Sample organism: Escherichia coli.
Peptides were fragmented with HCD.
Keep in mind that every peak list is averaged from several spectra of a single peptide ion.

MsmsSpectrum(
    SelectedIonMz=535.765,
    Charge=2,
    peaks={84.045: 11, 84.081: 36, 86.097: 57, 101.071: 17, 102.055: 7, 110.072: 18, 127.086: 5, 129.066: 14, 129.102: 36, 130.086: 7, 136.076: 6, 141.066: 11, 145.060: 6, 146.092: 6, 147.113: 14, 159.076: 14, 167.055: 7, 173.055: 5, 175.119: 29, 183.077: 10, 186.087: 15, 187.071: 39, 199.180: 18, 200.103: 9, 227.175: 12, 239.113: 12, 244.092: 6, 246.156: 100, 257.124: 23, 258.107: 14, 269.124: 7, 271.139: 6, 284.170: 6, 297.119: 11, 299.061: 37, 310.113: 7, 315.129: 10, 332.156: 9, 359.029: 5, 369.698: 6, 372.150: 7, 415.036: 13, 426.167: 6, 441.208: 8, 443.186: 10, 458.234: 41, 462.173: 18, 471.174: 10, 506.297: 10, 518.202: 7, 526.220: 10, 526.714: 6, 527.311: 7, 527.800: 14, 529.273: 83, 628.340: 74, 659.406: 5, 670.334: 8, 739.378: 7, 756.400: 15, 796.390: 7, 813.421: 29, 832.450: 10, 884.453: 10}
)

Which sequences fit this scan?
ADAGQVAPDAR (prob. 0.99)

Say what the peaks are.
[(84.045, "imm. Q-NH3"), (101.071, "imm. Q"), (129.066, "internal-AG"), (159.076, "a2"), (175.119, "y1"), (186.087, "internal-GQ"), (187.071, "b2"), (244.092, "internal-DAG"), (246.156, "y2"), (257.124, "internal-AGQ"), (258.107, "b3"), (297.119, "b4-H2O"), (315.129, "b4"), (369.698, "y7-H2O 2+"), (372.150, "internal-DAGQ"), (441.208, "y4-NH3"), (443.186, "b5"), (458.234, "y4"), (529.273, "y5"), (628.340, "y6"), (739.378, "y7-NH3"), (756.400, "y7"), (796.390, "y8-NH3"), (813.421, "y8"), (884.453, "y9")]

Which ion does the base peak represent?
m/z 246.156 is assigned as y2, that is, the last 2 residues (AR), charge 1+.

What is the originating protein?
Uncharacterized protein YbgS (ybgS, P0AAV6), residues 40 to 50.

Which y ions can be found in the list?
y1, y2, y4, y5, y6, y7, y8 and y9.

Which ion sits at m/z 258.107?
m/z 258.107 corresponds to b3, i.e. the first 3 residues (ADA), charge 1+.